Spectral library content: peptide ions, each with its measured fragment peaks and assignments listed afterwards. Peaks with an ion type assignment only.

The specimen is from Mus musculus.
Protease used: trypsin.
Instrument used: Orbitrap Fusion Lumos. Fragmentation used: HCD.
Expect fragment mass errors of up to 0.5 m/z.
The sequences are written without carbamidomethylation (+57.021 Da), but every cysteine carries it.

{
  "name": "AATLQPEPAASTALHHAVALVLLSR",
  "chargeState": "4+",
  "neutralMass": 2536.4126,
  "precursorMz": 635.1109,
  "peakList": [[226.09,11,"b3-H2O+"],[244.11,19,"b3+"],[339.19,16,"b4-H2O+"],[467.17,11,"b5-H2O+"],[488.28,16,"y4+"],[608.29,12,"y11++"],[610.07,58,"y18+++"],[630.93,30,"precursor-H2O++++"],[685.29,45,"y20+++"],[771.42,14,"y7+"],[794.84,12,"y15++"],[822.79,100,"y24+++"],[829.84,14,"y16++"],[879.36,19,"b9+"],[914.51,68,"y18++"],[1026.97,23,"y20++"]]
}
Conf.: near certain, 99%

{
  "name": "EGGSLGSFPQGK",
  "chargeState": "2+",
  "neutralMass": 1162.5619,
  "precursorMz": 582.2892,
  "peakList": [[147.14,8,"y1+"],[169.07,10,"b2-H2O+"],[187.12,10,"b2+"],[204.10,17,"y2+"],[313.12,25,"b4-H2O+"],[331.10,9,"b4+"],[426.15,11,"b5-H2O+"],[429.22,42,"y4+"],[430.18,9,"y4+ M+1"],[483.18,12,"b6-H2O+"],[573.20,24,"precursor-H2O++"],[576.27,26,"y5+"],[663.27,17,"y6+"],[720.28,100,"y7+"],[721.28,44,"y7+ M+1"],[833.40,21,"y8+"],[834.38,10,"y8+ M+1"],[977.43,10,"y10+"]]
}
Conf.: near certain, 99%

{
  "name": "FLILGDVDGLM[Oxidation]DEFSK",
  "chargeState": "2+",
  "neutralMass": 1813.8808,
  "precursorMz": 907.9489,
  "peakList": [[147.10,4,"y1+"],[233.19,38,"a2+"],[234.14,12,"y2+"],[261.17,100,"b2+"],[374.19,47,"b3+"],[375.18,10,"b3+ M+1"],[381.12,6,"y3+"],[459.27,5,"a4+"],[487.20,6,"b4+"],[510.21,7,"y4+"],[625.18,8,"y5+"],[659.29,7,"b6+"],[721.27,7,"y13++"],[772.23,8,"y6+"],[773.27,4,"y6+ M+1"],[777.81,4,"y14++"],[885.35,4,"y7+"],[942.37,23,"y8+"],[943.32,13,"y8+ M+1"],[1057.40,32,"y9+"],[1058.36,17,"y9+ M+1"],[1138.47,4,"y10-H2O+"],[1156.42,13,"y10+"],[1157.47,11,"y10+ M+1"],[1271.43,15,"y11+"],[1272.49,12,"y11+ M+1"],[1311.47,4,"y12-NH3+"],[1328.53,58,"y12+"],[1329.50,55,"y12+ M+1"],[1441.59,38,"y13+"],[1442.59,33,"y13+ M+1"],[1554.55,9,"y14+"],[1555.41,4,"y14+ M+1"]]
}
Conf.: near certain, 99%